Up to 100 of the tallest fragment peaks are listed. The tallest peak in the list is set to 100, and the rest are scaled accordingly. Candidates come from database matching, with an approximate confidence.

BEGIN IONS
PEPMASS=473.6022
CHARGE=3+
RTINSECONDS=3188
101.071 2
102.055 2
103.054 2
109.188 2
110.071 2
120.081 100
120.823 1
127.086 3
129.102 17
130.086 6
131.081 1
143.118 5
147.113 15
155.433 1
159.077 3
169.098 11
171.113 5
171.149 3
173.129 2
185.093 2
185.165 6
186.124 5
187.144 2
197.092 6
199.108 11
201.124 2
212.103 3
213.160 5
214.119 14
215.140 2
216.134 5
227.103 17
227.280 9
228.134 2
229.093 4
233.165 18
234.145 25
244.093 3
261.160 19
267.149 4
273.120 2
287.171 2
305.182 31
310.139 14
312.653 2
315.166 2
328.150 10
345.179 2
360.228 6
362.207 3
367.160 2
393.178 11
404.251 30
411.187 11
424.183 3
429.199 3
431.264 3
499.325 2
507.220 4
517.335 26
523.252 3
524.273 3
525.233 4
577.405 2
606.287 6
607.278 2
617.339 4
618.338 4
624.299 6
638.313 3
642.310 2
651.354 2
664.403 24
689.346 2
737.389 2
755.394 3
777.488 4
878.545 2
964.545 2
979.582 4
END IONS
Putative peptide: VNPETTLFLVASK
Estimated confidence: 99%
Modified residues: none | Precursor error: +2.2 ppm | Share of listed intensity explained: 80% | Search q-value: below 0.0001 | Order not shown by the fragments: V1-N2, P3-E4
Annotation: {"102.06": "Imm-E", "120.08": "Imm-F", "129.10": "y1-H2O+", "130.09": "y1-NH3+", "131.08": "internal AS-CO", "143.12": "internal VA-CO", "147.11": "y1+", "159.08": "internal AS", "171.11": "internal VA", "185.17": "internal LV-CO", "186.12": "a2+", "187.14": "internal TL-CO", "197.09": "b2-NH3+", "199.11": "internal PE-CO", "212.10": "internal NP", "213.16": "internal LV", "214.12": "b2+", "215.14": "internal TL", "216.13": "y2-H2O+", "227.10": "internal PE", "233.17": "internal LF-CO", "234.15": "y2+", "261.16": "internal LF", "287.17": "y3-H2O+", "305.18": "y3+", "310.14": "internal PET-H2O", "328.15": "internal PET", "360.23": "internal FLV", "362.21": "internal TLF", "404.25": "y4+", "429.20": "internal PETT", "431.26": "internal FLVA", "499.33": "y5-H2O+", "517.34": "y5+", "523.25": "b5-H2O+", "624.30": "b6-H2O+", "642.31": "b6+", "651.35": "y12-H2O++", "664.40": "y6+", "689.35": "internal PETTLF", "737.39": "b7-H2O+", "755.39": "b7+", "777.49": "y7+", "979.58": "y9+"}

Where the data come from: Proteolysis: trypsin. Peptide fragmentation: HCD.